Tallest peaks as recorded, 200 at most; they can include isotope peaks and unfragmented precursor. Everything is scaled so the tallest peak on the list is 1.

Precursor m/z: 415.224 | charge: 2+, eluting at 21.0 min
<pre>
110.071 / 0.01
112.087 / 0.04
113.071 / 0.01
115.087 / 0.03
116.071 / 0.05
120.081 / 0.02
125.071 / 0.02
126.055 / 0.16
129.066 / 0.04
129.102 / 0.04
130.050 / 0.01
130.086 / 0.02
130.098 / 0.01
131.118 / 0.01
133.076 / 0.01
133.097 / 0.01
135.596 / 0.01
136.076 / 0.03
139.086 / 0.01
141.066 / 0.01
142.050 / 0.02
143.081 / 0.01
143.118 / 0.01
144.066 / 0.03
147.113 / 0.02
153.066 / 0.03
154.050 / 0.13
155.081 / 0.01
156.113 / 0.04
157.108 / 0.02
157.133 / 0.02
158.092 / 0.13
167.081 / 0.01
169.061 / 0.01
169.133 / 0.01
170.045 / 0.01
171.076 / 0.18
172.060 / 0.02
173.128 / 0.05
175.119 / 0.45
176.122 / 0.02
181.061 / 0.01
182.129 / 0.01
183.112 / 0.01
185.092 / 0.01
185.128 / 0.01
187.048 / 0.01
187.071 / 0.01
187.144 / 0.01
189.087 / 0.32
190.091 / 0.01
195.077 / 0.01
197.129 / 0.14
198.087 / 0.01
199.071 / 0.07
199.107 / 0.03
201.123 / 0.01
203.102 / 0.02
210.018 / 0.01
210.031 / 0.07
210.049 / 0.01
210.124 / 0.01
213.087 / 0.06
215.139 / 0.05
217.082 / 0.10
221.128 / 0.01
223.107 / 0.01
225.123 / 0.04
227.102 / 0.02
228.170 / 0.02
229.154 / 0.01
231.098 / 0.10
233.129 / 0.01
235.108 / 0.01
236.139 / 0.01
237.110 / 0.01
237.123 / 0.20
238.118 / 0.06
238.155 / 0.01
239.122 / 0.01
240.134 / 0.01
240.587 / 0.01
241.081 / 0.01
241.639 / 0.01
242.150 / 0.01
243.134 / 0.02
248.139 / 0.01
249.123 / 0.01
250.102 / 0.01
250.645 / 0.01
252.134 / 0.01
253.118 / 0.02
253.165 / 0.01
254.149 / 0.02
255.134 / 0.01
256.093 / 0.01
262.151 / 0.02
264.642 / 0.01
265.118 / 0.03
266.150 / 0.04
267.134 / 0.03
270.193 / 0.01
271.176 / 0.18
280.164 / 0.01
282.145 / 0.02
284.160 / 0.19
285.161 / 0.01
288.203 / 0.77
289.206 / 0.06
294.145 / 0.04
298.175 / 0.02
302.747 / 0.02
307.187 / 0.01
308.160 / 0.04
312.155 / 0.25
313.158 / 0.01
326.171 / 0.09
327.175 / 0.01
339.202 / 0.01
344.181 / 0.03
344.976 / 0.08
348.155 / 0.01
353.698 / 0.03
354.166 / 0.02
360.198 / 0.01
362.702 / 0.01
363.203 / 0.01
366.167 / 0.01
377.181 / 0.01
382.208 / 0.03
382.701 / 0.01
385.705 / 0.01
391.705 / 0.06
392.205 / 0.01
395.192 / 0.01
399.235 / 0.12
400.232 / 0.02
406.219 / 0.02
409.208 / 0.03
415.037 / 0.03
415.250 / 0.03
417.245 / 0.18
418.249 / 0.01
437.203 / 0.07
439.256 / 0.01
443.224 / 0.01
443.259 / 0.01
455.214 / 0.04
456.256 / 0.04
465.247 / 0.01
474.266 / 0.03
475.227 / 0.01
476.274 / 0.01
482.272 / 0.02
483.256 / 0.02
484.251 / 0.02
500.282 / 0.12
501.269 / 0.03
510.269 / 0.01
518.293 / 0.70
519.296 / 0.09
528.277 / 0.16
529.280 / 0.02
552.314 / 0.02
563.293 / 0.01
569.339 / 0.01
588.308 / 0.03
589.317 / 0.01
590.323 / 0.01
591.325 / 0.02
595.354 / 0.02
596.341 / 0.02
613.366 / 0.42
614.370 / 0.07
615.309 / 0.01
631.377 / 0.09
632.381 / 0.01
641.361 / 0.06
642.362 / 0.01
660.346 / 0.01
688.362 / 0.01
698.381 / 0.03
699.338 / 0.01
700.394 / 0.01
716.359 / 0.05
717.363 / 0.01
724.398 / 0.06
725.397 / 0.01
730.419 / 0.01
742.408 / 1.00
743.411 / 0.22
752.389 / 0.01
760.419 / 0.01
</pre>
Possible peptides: {"[-17.0265]-QSLTELR": 0.99}
PTMs: cyclisation to pyroglutamate on the N-terminus
Elemental formula: C35H60N10O13
Bond coverage: 5 of 6
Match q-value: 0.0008
From protein: Pelle-like serine/threonine-protein kinase pik-1 (pik-1, G5ECP4)
Stretches of unproven order: Q1-S2
Peak identities: 175.119 -> y1+, 288.203 -> y2+, 417.245 -> y3+, 518.293 -> y4+, 631.377 -> y5+, 199.071 -> b2+, 312.155 -> b3+, 157.108 -> y1-H2O+, 158.092 -> y1-NH3+, 270.193 -> y2-H2O+, 271.176 -> y2-NH3+, 399.235 -> y3-H2O+, 500.282 -> y4-H2O+, 501.269 -> y4-NH3+, 250.645 -> y4-H2O++, 613.366 -> y5-H2O+, 307.187 -> y5-H2O++, 700.394 -> y6-H2O+, 181.061 -> b2-H2O+, 294.145 -> b3-H2O+, 395.192 -> b4-H2O+, 171.076 -> a2+, 284.160 -> a3+, 406.219 -> precursor-H2O++, 173.128 -> int. SL-CO, 183.112 -> int. SL-H2O, 187.144 -> int. LT-CO, 197.129 -> int. LT-H2O, 201.123 -> int. SL, 203.102 -> int. TE-CO, 213.087 -> int. TE-H2O, 215.139 -> int. LT, 225.123 -> int. EL-H2O, 231.098 -> int. TE, 243.134 -> int. EL, 326.171 -> int. LTE-H2O, 344.181 -> int. LTE, 112.087 -> R-NH3 immonium, 176.122 -> y1+ isotope, 285.161 -> a3+ isotope, 289.206 -> y2+ isotope, 313.158 -> b3+ isotope, 327.175 -> int. LTE-H2O isotope, 418.249 -> y3+ isotope, 519.296 -> y4+ isotope, 614.370 -> y5-H2O+ isotope, 632.381 -> y5+ isotope

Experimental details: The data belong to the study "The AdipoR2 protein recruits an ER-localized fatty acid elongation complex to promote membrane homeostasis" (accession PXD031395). The study's record names Caenorhabditis elegans and Homo sapiens. Sample details: strain: HEK293; material: cells; genotype: HA::AdipoR2 stable expression; extract: anti-HA immunoprecipitate; method: Q Exactive HF, HCD. Digest: trypsin. Fragmentation by HCD.